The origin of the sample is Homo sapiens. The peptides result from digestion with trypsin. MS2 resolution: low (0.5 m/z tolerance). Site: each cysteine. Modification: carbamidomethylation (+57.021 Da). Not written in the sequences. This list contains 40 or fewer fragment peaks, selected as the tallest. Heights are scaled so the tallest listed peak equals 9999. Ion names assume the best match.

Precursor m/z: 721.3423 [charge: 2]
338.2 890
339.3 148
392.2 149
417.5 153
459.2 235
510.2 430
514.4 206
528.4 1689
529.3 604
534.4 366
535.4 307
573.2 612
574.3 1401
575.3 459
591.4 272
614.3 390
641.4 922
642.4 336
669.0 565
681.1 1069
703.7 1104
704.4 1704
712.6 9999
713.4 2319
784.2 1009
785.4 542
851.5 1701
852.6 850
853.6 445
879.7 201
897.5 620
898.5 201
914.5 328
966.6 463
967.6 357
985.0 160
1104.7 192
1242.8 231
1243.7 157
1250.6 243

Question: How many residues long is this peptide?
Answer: The peptide has 11 residues.

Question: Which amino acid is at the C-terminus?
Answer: Residue: arginine (R).

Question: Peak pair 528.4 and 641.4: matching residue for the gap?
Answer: The gap comes to 113.0. The residue that fits is leucine or isoleucine (L/I), residue mass 113.1.

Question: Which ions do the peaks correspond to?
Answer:
338.2,y2+ +YR
528.4,y3+ +W[+3.9949]
641.4,y4+ +L
851.5,y6+ +PI
966.6,y7+ +D
1242.8,y9+ +EM[+15.9949]
591.4,b5+
914.5,b8+ +PIL
1104.7,b9+ +W[+3.9949]
459.2,b4-NH3+
573.2,b5-H2O+
574.3,b5-NH3+
897.5,b8-NH3+
1250.6,b10-NH3+
712.6,p-H2O++
529.3,y3+ 13C
575.3,b5-NH3+ 13C
642.4,y4+ 13C
852.6,y6+ 13C
898.5,b8-NH3+ 13C
967.6,y7+ 13C
1243.7,y9+ 13C

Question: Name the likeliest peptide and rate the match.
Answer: {"QAEM[+15.9949]DPILW[+3.9949]YR": "strong, 90%"}

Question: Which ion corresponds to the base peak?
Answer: Ion: p-H2O++. m/z: 712.6. Corresponds to the whole peptide after loss of water.

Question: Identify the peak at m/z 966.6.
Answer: At m/z 966.6 the ion is y7+, which denotes the last 7 residues (DPILWYR), charge 1+.

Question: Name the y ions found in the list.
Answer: y2, y3, y4, y6, y7 and y9.

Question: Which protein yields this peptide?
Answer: Zinc finger protein 609 (ZNF609, O15014), residues 1123 to 1133.